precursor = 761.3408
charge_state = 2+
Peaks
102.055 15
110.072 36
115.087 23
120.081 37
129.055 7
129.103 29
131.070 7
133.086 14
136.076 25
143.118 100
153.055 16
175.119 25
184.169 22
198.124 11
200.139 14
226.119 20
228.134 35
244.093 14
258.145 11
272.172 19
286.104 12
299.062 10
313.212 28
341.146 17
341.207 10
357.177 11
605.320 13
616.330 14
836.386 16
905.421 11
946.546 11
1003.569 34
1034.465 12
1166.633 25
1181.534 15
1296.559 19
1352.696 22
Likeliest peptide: PQDFENGEFWPR
Estimated confidence: very strong
Mods: none
Mass error: -0.9 ppm
Backbone bonds with an ion: 7 of 11
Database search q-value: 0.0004
Ions assigned: E immonium = 102.055 | F immonium = 120.081 | y1 = 175.119 | a2 = 198.124 | b2 = 226.119 | y2 = 272.172 | b3 = 341.146 | y4 = 605.320 | y7 = 905.421 | y8 = 1034.465 | y9 = 1181.534 | y10 = 1296.559

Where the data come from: The sample is from Rattus norvegicus. Recorded for this sample: method: nanoLC-MS/MS, data-dependent acquisition, label-free. The proteins had been digested by trypsin.